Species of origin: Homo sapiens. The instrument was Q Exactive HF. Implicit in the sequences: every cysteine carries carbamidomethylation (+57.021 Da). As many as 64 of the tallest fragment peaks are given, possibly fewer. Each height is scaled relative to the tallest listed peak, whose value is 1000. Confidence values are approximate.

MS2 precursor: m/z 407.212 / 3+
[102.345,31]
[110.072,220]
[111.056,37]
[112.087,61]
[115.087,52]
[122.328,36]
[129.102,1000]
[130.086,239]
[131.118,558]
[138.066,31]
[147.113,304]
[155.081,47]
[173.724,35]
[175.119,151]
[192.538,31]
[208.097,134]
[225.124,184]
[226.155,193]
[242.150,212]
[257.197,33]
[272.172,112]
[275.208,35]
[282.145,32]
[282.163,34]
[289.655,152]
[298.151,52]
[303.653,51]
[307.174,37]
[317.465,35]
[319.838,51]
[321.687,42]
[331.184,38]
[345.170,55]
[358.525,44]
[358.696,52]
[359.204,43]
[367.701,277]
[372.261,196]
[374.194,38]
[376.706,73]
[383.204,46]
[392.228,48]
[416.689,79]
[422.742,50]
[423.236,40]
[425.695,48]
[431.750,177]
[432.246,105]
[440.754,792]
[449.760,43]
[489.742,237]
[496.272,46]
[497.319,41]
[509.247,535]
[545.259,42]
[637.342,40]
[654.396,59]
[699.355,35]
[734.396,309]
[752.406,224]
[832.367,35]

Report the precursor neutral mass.
1218.614 Da; that is (m/z − 1.00728) times 3.

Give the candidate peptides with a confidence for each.
LQPERGS(ph)PKK
Assignment confidence: 99%
Other possibilities: n/a

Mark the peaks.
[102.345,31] unknown
[110.072,220] unknown
[111.056,37] unknown
[112.087,61] imm(R-17)
[115.087,52] unknown
[122.328,36] unknown
[129.102,1000] y1-18
[130.086,239] y1-17
[131.118,558] unknown
[138.066,31] unknown
[147.113,304] y1
[155.081,47] unknown
[173.724,35] unknown
[175.119,151] unknown
[192.538,31] unknown
[208.097,134] unknown
[225.124,184] b2-17
[226.155,193] PK internal
[242.150,212] b2
[257.197,33] y2-18
[272.172,112] unknown
[275.208,35] y2
[282.145,32] unknown
[282.163,34] unknown
[289.655,152] unknown
[298.151,52] unknown
[303.653,51] unknown
[307.174,37] unknown
[317.465,35] unknown
[319.838,51] unknown
[321.687,42] unknown
[331.184,38] unknown
[345.170,55] unknown
[358.525,44] unknown
[358.696,52] unknown
[359.204,43] unknown
[367.701,277] unknown
[372.261,196] y3
[374.194,38] unknown
[376.706,73] unknown
[383.204,46] PER internal
[392.228,48] y7-98(2+)
[416.689,79] unknown
[422.742,50] unknown
[423.236,40] unknown
[425.695,48] unknown
[431.750,177] unknown
[432.246,105] unknown
[440.754,792] y8-98(2+)
[449.760,43] unknown
[489.742,237] y8(2+)
[496.272,46] unknown
[497.319,41] unknown
[509.247,535] unknown
[545.259,42] y9-17(2+)
[637.342,40] unknown
[654.396,59] unknown
[699.355,35] unknown
[734.396,309] unknown
[752.406,224] unknown
[832.367,35] unknown

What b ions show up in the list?
b2.

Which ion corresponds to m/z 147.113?
m/z 147.113 is y1: the last residue (K), charge 1+.

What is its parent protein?
Apoptotic chromatin condensation inducer in the nucleus (ACIN1, Q9UKV3), residues 723 to 732.